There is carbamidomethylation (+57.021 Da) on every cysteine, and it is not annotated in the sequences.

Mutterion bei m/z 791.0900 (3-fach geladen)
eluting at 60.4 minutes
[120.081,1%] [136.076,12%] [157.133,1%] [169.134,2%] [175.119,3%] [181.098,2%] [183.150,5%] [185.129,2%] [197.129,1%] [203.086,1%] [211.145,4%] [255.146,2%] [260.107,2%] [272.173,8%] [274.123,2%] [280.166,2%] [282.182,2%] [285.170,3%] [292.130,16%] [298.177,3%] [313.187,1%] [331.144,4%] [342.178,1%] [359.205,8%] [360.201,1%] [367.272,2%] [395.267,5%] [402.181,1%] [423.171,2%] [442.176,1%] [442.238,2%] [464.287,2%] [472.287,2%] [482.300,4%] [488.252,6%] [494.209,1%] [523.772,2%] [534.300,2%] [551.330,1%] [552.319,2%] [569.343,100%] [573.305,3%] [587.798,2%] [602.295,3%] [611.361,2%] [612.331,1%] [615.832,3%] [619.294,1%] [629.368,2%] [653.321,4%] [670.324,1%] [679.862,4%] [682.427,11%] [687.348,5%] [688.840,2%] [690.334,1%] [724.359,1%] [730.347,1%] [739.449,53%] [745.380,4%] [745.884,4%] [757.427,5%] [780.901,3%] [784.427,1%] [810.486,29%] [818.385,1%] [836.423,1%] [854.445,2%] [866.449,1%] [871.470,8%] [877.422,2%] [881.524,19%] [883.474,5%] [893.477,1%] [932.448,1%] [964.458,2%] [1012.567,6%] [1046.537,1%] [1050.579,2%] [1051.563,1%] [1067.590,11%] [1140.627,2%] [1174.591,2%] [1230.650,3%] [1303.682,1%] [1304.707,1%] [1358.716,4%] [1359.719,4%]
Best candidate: LAPLSFQNPVYQMAAGLPLSPR selected as M+1, 90%
Modified residues: none
Calculated mass: 2369.2566 Da
Intensity explained: 84%
Bond coverage: 19 of 21
From protein: Disabled homolog 2-interacting protein (DAB2IP, Q5VWQ8)
Location: 823-844
Precursor neutral mass: 2370.248 Da (M+1 peak)
Order not shown by the fragments: L1-A2, P9-V10
Peak assignments:
120.081 imm. F
136.076 imm. Y
157.133 a2
169.134 PV-CO internal
175.119 y1
183.150 PL-CO internal
185.129 b2
197.129 PV internal
203.086 MA internal
211.145 PL internal
255.146 y2-NH3
260.107 QM internal
272.173 y2
274.123 MAA internal
280.166 PLS-H2O internal
282.182 b3
292.130 YQ internal
298.177 PLS internal
313.187 AAGL internal
331.144 QMA internal
342.178 y3-NH3
359.205 y3
367.272 a4
395.267 b4
402.181 QMAA internal
423.171 YQM internal
464.287 b5-H2O
472.287 y4
482.300 b5
488.252 PVYQ internal
494.209 YQMA internal
551.330 y5-H2O
552.319 y5-NH3
569.343 y5
573.305 PLSFQ internal
611.361 b6-H2O
619.294 PVYQM internal
629.368 b6
682.427 y6
687.348 PLSFQN internal
690.334 PVYQMA internal
739.449 y7
757.427 b7
810.486 y8
854.445 b8-NH3
871.470 b8
881.524 y9
1012.567 y10
1067.590 b10
1140.627 y11
1230.650 b11
1303.682 y12
1358.716 b12
1359.719 b12 iso1

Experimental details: The sample under study is from Homo sapiens. Fragmentation type: HCD.